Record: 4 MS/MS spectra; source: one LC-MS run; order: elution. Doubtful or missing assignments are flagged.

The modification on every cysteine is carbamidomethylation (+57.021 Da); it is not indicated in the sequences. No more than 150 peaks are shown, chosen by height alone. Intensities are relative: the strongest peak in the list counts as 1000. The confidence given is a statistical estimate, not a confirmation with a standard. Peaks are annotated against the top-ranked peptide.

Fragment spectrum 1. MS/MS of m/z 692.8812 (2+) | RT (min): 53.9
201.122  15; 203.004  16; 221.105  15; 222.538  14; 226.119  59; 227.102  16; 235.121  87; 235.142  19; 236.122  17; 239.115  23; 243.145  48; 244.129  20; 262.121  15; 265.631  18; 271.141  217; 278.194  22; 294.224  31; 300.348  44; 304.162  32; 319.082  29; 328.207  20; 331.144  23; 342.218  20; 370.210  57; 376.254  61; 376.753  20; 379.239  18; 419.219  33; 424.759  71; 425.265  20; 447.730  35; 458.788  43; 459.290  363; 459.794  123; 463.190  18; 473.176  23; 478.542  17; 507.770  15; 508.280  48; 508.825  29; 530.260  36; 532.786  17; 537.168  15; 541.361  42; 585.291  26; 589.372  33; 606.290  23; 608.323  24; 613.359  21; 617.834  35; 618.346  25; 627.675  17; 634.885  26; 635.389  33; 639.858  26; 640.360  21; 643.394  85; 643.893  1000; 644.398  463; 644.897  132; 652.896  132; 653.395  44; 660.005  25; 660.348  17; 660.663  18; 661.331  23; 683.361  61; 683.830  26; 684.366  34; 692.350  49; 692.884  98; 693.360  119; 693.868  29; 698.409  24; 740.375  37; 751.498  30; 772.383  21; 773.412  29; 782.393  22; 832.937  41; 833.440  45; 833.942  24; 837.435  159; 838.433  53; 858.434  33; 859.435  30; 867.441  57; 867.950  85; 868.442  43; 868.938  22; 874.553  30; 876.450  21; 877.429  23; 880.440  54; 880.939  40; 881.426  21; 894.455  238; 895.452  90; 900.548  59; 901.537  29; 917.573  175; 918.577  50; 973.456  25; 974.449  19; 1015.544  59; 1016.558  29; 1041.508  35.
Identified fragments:
a3	243.145
b3	271.141
b4	370.210
y6++	376.254
y6++ isotope	376.753
y8-H3PO4++	459.290
y8-H3PO4++ isotope	459.794
y8++	508.280
y9-H3PO4++	508.825
y4	541.361
parent-H3PO4++	643.893
parent-H3PO4++ isotope	644.398
parent-H3PO4++ 2nd isotope	644.897
parent++	692.884
y6	751.498
y8-H3PO4	917.573
y8-H3PO4 isotope	918.577
y8	1015.544
Peptide: GNVVPS[Phospho]PLPTR[Label:13C(6)]R[Label:13C(6)]
Confidence in the match: unlikely, 25%
Neutral mass: 1383.748 Da

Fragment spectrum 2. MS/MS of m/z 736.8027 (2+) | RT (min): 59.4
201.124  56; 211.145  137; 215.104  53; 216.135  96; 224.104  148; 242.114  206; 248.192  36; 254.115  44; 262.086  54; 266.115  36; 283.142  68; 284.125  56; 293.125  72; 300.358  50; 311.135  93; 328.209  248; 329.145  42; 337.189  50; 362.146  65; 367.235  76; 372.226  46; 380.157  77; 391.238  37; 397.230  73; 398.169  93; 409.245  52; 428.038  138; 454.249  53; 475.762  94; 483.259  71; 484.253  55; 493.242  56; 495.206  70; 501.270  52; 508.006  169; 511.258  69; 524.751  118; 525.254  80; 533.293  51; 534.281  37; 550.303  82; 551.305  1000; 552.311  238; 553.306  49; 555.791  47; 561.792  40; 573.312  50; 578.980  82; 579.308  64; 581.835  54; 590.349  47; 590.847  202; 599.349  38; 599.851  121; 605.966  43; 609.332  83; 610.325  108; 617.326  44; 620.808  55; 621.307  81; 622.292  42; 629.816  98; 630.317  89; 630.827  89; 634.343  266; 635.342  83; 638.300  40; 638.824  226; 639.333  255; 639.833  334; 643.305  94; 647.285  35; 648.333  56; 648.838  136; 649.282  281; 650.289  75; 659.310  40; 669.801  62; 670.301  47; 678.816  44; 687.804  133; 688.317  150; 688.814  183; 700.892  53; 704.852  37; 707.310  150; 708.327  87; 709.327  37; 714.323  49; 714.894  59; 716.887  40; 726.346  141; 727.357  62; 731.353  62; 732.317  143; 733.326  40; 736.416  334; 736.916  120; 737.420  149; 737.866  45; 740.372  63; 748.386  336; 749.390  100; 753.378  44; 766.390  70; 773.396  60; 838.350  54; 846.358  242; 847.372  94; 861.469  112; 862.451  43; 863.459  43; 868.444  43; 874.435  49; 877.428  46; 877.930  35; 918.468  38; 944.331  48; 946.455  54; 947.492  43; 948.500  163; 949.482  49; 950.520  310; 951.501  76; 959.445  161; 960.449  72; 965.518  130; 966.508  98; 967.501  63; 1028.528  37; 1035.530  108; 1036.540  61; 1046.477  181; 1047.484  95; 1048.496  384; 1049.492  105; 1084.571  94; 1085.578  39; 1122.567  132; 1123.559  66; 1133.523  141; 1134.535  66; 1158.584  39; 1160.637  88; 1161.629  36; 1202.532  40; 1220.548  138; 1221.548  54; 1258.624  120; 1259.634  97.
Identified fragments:
b3-H2O	224.104
b3	242.114
b4-H2O	311.135
y2	328.209
b4	329.145
y3-H3PO4	397.230
b5-H2O	398.169
y4-H3PO4	454.249
y3	495.206
y5-H3PO4	551.305
y5-H3PO4 isotope	552.311
b7	643.305
y5	649.282
y5 isotope	650.289
b8-H3PO4	726.346
y6-H3PO4	732.317
y6-H3PO4 isotope	733.326
y7-H3PO4	846.358
y7	944.331
y8-H3PO4	959.445
y8-H3PO4 isotope	960.449
y9-H3PO4	1046.477
y9-H3PO4 isotope	1047.484
y11-H3PO4	1220.548
y11-H3PO4 isotope	1221.548
Peptide: GPSSSLNT[Phospho]PGS[Phospho]FR[Label:13C(6)]
Confidence in the match: confident, 99%
Formula: C49[13C]6H89N17O26P2
Precursor error: +4.6 ppm
Bond coverage: 7 of 12
From protein: Nuclear distribution protein nudE homolog 1 (NDE1, Q9NXR1)
Residues: 221-233
Organism: Homo sapiens
Neutral mass: 1471.591 Da

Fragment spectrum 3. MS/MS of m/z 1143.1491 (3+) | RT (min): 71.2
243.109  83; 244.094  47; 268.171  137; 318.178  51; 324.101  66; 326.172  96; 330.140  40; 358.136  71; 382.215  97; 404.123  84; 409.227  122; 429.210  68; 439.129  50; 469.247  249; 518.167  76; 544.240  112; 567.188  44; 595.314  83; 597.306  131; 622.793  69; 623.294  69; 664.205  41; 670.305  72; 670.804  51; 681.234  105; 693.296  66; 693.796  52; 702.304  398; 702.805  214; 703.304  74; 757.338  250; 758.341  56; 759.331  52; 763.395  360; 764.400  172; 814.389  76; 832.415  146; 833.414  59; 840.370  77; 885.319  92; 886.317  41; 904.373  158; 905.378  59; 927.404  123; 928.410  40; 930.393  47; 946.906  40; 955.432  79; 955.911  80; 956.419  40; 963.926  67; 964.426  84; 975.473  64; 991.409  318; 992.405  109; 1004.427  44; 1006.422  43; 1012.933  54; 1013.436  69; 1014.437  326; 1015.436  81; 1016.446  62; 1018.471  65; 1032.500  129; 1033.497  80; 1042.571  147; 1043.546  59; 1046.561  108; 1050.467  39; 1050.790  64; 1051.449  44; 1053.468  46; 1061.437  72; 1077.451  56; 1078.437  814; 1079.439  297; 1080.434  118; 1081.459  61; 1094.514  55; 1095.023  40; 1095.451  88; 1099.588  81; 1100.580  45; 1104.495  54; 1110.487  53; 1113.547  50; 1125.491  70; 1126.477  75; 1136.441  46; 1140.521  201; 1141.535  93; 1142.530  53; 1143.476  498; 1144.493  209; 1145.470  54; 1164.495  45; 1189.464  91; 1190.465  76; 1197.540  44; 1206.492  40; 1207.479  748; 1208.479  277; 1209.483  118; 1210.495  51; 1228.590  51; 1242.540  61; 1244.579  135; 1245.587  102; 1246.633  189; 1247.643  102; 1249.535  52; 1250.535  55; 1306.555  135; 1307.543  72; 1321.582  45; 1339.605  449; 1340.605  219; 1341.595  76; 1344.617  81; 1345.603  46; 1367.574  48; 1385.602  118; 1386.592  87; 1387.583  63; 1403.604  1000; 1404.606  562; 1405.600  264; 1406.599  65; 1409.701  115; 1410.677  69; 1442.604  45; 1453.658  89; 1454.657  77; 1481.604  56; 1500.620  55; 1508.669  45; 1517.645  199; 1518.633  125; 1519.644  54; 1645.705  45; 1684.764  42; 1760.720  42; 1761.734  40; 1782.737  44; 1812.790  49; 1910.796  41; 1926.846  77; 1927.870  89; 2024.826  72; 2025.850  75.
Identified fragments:
int. NQ	243.109
int. QD	244.094
y2	268.171
int. YC	324.101
int. PVE	326.172
int. SNQ	330.140
int. NQD	358.136
y3	382.215
int. CDQ	404.123
b4	429.210
int. YCD	439.129
y4	469.247
int. CDQN	518.167
b5	544.240
int. YCDQ	567.188
y5	597.306
y12-CH4SO++	670.305
y12-CH4SO++ isotope	670.804
y12-H2O++	693.296
y12-H2O++ isotope	693.796
y12++	702.304
y12++ isotope	702.805
y12++ 2nd isotope	703.304
y6	757.338
y6 isotope	758.341
y13++	759.331
b7	763.395
b7 isotope	764.400
b8-H3PO4	832.415
b8-H3PO4 isotope	833.414
y7-CH4SO	840.370
y7	904.373
y7 isotope	905.378
y8-CH4SO	927.404
y8-CH4SO isotope	928.410
b8	930.393
b16-H2O++	946.906
b16++	955.911
b16++ isotope	956.419
b17-H3PO4++	963.926
b17-H3PO4++ isotope	964.426
y8	991.409
y8 isotope	992.405
b17++	1012.933
b17++ isotope	1013.436
y9-CH4SO	1014.437
y9-CH4SO isotope	1015.436
y9-CH4SO 2nd isotope	1016.446
y9	1078.437
y9 isotope	1079.439
y9 2nd isotope	1080.434
parent-H3PO4+++	1110.487
b10	1140.521
b10 isotope	1141.535
b10 2nd isotope	1142.530
y10-CH4SO	1143.476
y10-H2O	1189.464
y10-H2O isotope	1190.465
b11	1197.540
y10	1207.479
y10 isotope	1208.479
y10 2nd isotope	1209.483
y10 3rd isotope	1210.495
b12-H3PO4	1246.633
b12-H3PO4 isotope	1247.643
y21++	1249.535
y11	1306.555
y12-CH4SO	1339.605
y12-CH4SO isotope	1340.605
b12	1344.617
y12-H2O	1385.602
y12	1403.604
y12 isotope	1404.606
y12 2nd isotope	1405.600
y12 3rd isotope	1406.599
b13-H3PO4	1409.701
y24++	1442.604
y13-NH3	1500.620
y13	1517.645
y14	1645.705
b15-H3PO4	1684.764
y15	1760.720
y15 isotope	1761.734
b15	1782.737
b16	1910.796
b17-H3PO4	1926.846
b17	2024.826
Peptide: VSNQDSK[Label:2H(4)]S[Phospho]PLGFYCDQNPVESSM[Oxidation]CQSNSR[Label:13C(6)]
Confidence in the match: likely, 80%
Also possible: VSNQDS[Phospho]K[Label:2H(4)]SPLGFYCDQNPVESSM[Oxidation]CQSNSR[Label:13C(6)] (unlikely, 20%)
From protein: Nuclear receptor coactivator 3 (NCOA3, Q9Y6Q9)
Residues: 562-590
Organism: Homo sapiens
Neutral mass: 3426.425 Da

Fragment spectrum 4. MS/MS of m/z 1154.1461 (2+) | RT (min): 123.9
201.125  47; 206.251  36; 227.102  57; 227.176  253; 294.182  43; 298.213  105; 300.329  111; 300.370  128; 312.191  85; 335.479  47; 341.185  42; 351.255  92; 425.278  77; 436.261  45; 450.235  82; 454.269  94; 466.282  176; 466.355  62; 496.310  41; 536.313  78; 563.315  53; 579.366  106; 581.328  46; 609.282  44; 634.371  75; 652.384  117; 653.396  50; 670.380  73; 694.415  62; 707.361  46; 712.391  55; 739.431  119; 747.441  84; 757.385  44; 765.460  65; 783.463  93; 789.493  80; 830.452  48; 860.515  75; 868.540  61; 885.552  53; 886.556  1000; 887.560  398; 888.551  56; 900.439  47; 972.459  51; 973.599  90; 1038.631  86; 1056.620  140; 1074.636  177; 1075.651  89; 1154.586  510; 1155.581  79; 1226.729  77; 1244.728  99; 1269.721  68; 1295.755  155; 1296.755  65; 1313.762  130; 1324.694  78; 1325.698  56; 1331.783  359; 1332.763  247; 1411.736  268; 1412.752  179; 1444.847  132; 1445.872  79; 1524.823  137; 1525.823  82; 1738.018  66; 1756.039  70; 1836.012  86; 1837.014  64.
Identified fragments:
int. SI	201.125
b2	227.176
int. PTL-H2O	294.182
b3	298.213
int. PTL	312.191
y3	351.255
int. PTLI	425.278
b5-H2O	454.269
y4	466.282
int. PPLLD	536.313
y5	579.366
b7	670.380
b8	783.463
y8-H2O	868.540
y8	886.556
y8 isotope	887.560
y10-H2O	1056.620
y10	1074.636
y12-H2O	1226.729
y13-H3PO4	1313.762
y13	1411.736
y13 isotope	1412.752
y14	1524.823
y14 isotope	1525.823
y17-H3PO4	1738.018
y17	1836.012
y17 isotope	1837.014
Peptide: LIASSPTLIS[Phospho]GITSPPLLDSIK[Label:2H(4)]
Confidence in the match: possible, 60%
Also possible: LIASSPTLISGITS[Phospho]PPLLDSIK[Label:2H(4)] (unlikely, 25%); LIASSPTLISGIT[Phospho]SPPLLDSIK[Label:2H(4)] (unlikely, 10%)
From protein: Zinc finger protein 362 (ZNF362, Q5T0B9)
Residues: 156-177
Organism: Homo sapiens
Neutral mass: 2306.278 Da

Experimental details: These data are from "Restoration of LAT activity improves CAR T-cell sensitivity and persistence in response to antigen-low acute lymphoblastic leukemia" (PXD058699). The sample material stems from Homo sapiens. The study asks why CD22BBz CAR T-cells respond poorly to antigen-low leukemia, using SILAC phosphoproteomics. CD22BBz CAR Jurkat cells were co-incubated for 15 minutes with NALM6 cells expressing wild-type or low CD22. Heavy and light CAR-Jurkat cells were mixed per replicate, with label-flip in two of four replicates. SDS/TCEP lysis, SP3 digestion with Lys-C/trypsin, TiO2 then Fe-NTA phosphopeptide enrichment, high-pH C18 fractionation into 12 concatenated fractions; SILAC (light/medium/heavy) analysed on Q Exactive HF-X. Experimental condition: strain: Jurkat (CD22BBz CAR clone) co-incubated with NALM6; material: cells; time: 15 min co-incubation; extract: phosphopeptides (TiO2 and Fe-NTA enrichment); fraction: high pH fraction 11. Protease used: trypsin. Instrument = Q Exactive HF-X; fragmentation = HCD.